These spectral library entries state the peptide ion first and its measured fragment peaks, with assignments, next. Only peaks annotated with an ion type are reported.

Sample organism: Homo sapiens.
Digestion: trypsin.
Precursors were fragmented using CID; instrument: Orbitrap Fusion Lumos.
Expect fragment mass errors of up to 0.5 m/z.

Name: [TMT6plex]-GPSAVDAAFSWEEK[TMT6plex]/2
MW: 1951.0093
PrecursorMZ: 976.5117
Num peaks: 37
376.24 163 y1
443.28 40 a3
471.24 78 b3
505.28 172 y2
514.28 64 a4
542.25 176 b4
613.40 61 a5
616.29 48 y3-H2O
634.32 135 y3
641.34 129 b5
756.39 989 b6
757.42 88 b6+i
820.39 144 y4
821.53 37 y4+i
827.40 161 b7
833.51 42 y13²⁺
898.41 304 b8
899.50 107 b8+i
907.50 280 y5
967.56 256 precursor-H2O²⁺
1045.59 193 b9
1046.59 29 b9+i
1054.67 203 y6
1125.72 204 y7
1132.66 96 b10
1196.84 999 y8
1300.62 50 b11-H2O
1311.69 270 y9
1312.84 36 y9+i
1318.64 39 b11
1410.73 119 y10
1447.69 179 b12
1481.71 65 y11
1568.79 37 y12
1576.76 192 b13
1577.63 32 b13+i
1665.83 94 y13
Reliability: 99%

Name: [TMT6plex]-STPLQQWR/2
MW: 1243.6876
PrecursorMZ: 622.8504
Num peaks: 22
289.25 88 a1
317.25 270 b1
344.17 183 y2-NH3
361.19 76 y2
390.27 174 a2
400.31 113 b2-H2O
418.28 536 b2
471.28 71 y3-H2O
497.33 36 b3-H2O
614.05 817 precursor-H2O²⁺
628.54 254 b4
756.45 554 b5
757.59 68 b5+i
810.53 78 y6-NH3
827.47 999 y6
828.52 117 y6+i
866.49 41 b6-H2O
884.61 845 b6
928.60 374 y7
929.73 42 y7+i
1052.65 39 b7-H2O
1070.74 355 b7
Reliability: 99%

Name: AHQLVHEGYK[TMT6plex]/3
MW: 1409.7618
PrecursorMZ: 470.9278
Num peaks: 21
209.10 347 b2
337.11 140 b3
343.74 208 b6²⁺
376.22 272 y1
377.19 41 y1+i
408.24 287 b7²⁺
431.90 323 y5²⁺
436.74 143 b8²⁺
447.34 429 y9³⁺
450.28 301 b4
451.40 96 b4+i
465.19 318 precursor-H2O³⁺
537.90 303 y7²⁺
539.24 124 y2
549.29 188 b5
596.27 315 y3
597.30 89 y3+i
601.98 999 y8²⁺
686.39 107 b6
725.34 130 y4
726.31 41 y4+i
Reliability: 99%

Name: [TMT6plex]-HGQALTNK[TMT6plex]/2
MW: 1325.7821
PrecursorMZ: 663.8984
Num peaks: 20
339.14 180 a1
367.11 348 b1
376.28 197 y1
490.29 341 y2
491.21 60 y2+i
524.18 70 a3
552.26 309 b3
591.19 516 y3
623.28 246 b4
624.09 44 b4+i
655.28 943 precursor-H2O²⁺
704.42 238 y4
705.32 69 y4+i
736.37 200 b5
775.42 312 y5
776.42 103 y5+i
819.36 45 b6-H2O
837.45 71 b6
960.53 999 y7
961.61 203 y7+i
Reliability: 99%